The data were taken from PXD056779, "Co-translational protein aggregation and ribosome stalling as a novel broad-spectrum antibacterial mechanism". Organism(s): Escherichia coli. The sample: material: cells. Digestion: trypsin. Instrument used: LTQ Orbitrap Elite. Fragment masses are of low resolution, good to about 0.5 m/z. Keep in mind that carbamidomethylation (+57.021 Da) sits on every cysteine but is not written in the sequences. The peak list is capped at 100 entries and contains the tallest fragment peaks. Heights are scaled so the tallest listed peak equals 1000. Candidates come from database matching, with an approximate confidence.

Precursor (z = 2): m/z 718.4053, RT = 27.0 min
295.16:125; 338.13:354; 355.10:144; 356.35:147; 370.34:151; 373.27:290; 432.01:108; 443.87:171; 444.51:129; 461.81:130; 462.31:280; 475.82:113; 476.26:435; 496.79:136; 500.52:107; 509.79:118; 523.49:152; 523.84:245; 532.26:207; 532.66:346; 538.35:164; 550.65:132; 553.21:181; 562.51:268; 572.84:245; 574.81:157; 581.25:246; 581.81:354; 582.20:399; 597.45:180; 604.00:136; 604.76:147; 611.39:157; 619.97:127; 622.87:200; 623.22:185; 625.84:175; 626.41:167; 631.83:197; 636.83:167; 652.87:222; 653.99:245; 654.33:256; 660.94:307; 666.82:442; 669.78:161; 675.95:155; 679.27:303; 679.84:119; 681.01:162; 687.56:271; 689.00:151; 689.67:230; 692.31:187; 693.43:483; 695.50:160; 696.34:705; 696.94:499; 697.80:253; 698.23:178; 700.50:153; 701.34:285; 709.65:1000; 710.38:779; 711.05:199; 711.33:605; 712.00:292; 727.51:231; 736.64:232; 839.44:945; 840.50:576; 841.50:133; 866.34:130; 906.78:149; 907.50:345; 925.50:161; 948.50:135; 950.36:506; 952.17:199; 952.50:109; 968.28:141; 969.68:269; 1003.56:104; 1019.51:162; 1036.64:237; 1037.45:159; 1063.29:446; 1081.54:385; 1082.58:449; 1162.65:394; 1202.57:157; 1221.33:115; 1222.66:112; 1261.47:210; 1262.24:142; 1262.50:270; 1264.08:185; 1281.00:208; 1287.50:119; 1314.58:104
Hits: {"PTRLEESHIVVR": "firm"}
Formula: C62H106N20O19
Precursor error: +1.2 ppm
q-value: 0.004
From protein: Alpha-galactosidase (melA, P06720)
Cleavage: one end was not made by the enzyme
Peak annotations: y(3) at 373.27, y(5) at 623.22, y(6) at 710.38, y(7) at 839.44, y(8) at 968.28, y(9) at 1081.54, b(3) at 355.10, b(5) at 597.45, b(8) at 950.36, b(10) at 1162.65, b(10)²⁺ at 581.81, b(3)-NH3 at 338.13, p-H2O²⁺ at 709.65, y(7) 13C at 840.50